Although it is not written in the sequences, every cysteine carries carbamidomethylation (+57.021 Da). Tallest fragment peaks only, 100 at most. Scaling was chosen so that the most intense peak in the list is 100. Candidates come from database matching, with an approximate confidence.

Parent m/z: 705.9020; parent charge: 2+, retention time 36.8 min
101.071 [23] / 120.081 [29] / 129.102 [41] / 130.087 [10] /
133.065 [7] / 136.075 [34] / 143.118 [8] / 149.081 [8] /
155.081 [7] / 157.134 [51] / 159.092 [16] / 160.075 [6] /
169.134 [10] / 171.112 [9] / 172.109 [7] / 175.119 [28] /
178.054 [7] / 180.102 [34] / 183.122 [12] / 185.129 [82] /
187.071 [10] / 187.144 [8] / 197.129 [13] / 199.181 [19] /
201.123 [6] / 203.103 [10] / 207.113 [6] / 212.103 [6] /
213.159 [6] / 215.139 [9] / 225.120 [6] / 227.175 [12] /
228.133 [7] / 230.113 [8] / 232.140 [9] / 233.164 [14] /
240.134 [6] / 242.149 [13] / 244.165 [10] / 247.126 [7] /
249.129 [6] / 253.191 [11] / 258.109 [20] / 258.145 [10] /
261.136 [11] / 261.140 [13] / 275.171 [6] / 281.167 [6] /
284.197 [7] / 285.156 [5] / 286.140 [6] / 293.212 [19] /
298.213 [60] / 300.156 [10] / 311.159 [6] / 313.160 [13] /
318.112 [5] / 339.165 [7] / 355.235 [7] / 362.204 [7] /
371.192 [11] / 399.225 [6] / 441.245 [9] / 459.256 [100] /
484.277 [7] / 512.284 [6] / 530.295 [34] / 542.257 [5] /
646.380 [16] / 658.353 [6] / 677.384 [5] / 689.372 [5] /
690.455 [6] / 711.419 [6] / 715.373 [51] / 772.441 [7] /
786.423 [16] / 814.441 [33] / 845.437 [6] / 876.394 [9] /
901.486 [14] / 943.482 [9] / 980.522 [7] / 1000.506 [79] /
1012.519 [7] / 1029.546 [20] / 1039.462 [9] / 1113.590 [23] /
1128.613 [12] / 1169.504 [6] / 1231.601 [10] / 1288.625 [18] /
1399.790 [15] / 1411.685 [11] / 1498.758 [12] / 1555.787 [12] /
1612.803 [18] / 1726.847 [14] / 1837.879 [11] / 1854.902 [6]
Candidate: AILLGEVGQAPSQK (99%)
PTMs: none | Calculated monoisotopic mass: 1409.7878 Da | Mass error: +1.1 ppm | Precursor neutral mass: 1409.789 Da | Residues the ladder does not order: A1-I2, Q13-K14
Ion assignments:
m/z 275.17: y2
m/z 362.20: y3
m/z 459.26: y4
m/z 530.30: y5
m/z 658.35: y6
m/z 715.37: y7
m/z 814.44: y8
m/z 943.48: y9
m/z 1000.51: y10
m/z 1113.59: y11
m/z 185.13: b2
m/z 298.21: b3
m/z 129.10: y1-H2O
m/z 130.09: y1-NH3
m/z 258.15: y2-NH3
m/z 441.25: y4-H2O
m/z 512.28: y5-H2O
m/z 157.13: a2
m/z 284.20: int. LLG
m/z 285.16: int. VGQ
m/z 286.14: int. GEV
m/z 300.16: int. LGE
m/z 399.23: int. LGEV
m/z 101.07: Imm-Q
Another precursor seems to contribute: LM(+15.99)EYGEMLVQEQQNVKR, 3+, precursor 704.35. Ions: y1 175.12, y6 772.44, y7 901.49, y8 1029.55, y9 1128.61

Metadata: Recorded for this sample: organism: Physcomitrella patens. The peptides result from digestion with trypsin. The spectra were recorded on Q Exactive.